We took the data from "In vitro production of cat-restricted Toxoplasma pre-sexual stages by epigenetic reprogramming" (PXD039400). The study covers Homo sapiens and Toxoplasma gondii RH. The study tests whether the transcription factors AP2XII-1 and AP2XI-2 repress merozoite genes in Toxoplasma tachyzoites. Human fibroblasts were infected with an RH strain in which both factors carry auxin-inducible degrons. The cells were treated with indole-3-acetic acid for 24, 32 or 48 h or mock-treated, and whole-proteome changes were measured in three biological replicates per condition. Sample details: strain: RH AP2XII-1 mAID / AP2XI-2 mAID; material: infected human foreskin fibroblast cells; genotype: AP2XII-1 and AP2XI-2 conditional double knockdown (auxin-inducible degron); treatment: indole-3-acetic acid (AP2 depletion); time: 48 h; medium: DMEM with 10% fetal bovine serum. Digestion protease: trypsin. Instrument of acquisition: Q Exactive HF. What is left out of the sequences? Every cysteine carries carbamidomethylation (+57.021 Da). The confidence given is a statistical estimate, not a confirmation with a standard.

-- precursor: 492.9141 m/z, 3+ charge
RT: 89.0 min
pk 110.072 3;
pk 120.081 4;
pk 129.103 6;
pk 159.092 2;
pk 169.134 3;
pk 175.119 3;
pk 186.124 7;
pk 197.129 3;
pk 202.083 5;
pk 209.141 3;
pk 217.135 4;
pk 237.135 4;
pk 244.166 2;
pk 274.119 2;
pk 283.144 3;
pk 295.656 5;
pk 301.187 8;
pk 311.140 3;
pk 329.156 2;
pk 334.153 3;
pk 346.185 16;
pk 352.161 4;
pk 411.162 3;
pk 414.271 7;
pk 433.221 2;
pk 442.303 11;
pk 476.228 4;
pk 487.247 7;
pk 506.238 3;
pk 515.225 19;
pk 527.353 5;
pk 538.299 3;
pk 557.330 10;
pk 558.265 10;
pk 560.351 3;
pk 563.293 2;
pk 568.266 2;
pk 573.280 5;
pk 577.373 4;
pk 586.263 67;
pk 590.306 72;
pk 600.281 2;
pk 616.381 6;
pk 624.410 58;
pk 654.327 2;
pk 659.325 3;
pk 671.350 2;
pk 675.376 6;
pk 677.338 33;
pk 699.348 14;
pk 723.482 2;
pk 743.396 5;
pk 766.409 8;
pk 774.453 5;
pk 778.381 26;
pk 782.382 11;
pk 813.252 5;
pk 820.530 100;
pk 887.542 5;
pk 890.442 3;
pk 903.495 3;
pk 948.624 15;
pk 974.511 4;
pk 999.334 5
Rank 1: HVDYAITSPFGGGR (confidence 0.99)
Elemental formula: C66H97N19O20
Calculated mass: 1475.7157 Da
Precursor error: +3.2 ppm
Bonds covered: 9 of 13
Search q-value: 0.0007
Protein match: 40S ribosomal protein S9, putative (BN1205_003310, B9PQU8)
Peak assignments:
pk 110.072 3 "immonium H";
pk 120.081 4 "immonium F";
pk 129.103 6 "?";
pk 159.092 2 "?";
pk 169.134 3 "?";
pk 175.119 3 "y1";
pk 186.124 7 "?";
pk 197.129 3 "?";
pk 202.083 5 "?";
pk 209.141 3 "a2";
pk 217.135 4 "?";
pk 237.135 4 "b2";
pk 244.166 2 "?";
pk 274.119 2 "?";
pk 283.144 3 "?";
pk 295.656 5 "y6²⁺";
pk 301.187 8 "?";
pk 311.140 3 "?";
pk 329.156 2 "y4-NH3";
pk 334.153 3 "b3-H2O";
pk 346.185 16 "y4";
pk 352.161 4 "b3";
pk 411.162 3 "?";
pk 414.271 7 "?";
pk 433.221 2 "?";
pk 442.303 11 "?";
pk 476.228 4 "y5-NH3";
pk 487.247 7 "?";
pk 506.238 3 "?";
pk 515.225 19 "b4";
pk 527.353 5 "?";
pk 538.299 3 "?";
pk 557.330 10 "?";
pk 558.265 10 "a5";
pk 560.351 3 "?";
pk 563.293 2 "y11²⁺";
pk 568.266 2 "?";
pk 573.280 5 "y6-NH3";
pk 577.373 4 "?";
pk 586.263 67 "b5";
pk 590.306 72 "y6";
pk 600.281 2 "?";
pk 616.381 6 "?";
pk 624.410 58 "?";
pk 654.327 2 "?";
pk 659.325 3 "y7-H2O";
pk 671.350 2 "a6";
pk 675.376 6 "?";
pk 677.338 33 "y7";
pk 699.348 14 "b6";
pk 723.482 2 "?";
pk 743.396 5 "?";
pk 766.409 8 "?";
pk 774.453 5 "?";
pk 778.381 26 "y8";
pk 782.382 11 "b7-H2O";
pk 813.252 5 "?";
pk 820.530 100 "?";
pk 887.542 5 "?";
pk 890.442 3 "?";
pk 903.495 3 "?";
pk 948.624 15 "?";
pk 974.511 4 "?";
pk 999.334 5 "?"